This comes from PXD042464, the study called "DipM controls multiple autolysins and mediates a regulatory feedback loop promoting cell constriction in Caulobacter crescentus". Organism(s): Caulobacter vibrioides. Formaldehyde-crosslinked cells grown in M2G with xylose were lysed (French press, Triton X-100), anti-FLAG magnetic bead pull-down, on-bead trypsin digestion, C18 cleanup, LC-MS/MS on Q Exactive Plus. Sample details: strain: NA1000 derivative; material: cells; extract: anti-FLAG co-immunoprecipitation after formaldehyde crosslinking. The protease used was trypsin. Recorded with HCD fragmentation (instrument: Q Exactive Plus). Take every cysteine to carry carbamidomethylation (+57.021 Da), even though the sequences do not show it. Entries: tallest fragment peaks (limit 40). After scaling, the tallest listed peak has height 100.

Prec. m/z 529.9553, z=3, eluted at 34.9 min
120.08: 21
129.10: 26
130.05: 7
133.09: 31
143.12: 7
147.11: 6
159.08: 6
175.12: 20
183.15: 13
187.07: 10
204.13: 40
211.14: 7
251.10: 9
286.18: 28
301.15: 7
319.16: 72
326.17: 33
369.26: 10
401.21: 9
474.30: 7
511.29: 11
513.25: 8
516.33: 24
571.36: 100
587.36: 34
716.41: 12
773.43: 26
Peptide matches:
1) RIVFAEGEDPSVIR	0.99
PTMs: none
Formula: C70H114N20O22
Monoisotopic mass: 1586.8417 Da
Error: +1.5 ppm
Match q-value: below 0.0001
From protein: NADP-dependent malic enzyme (CCNA_03663, A0A0H3CFK2)
Residues: 453-466
Observed mass: 1586.844 Da
Residues the ladder does not order: R1-V3, E8-D9, S11-I13
Peak annotations: F immonium 120.08, int EG-CO 159.08, y1 175.12, int EG 187.07, y5(2+) 286.18, b3 369.26, y4 474.30, b4 516.33, y5 571.36, b5 587.36, b6 716.41, b7 773.43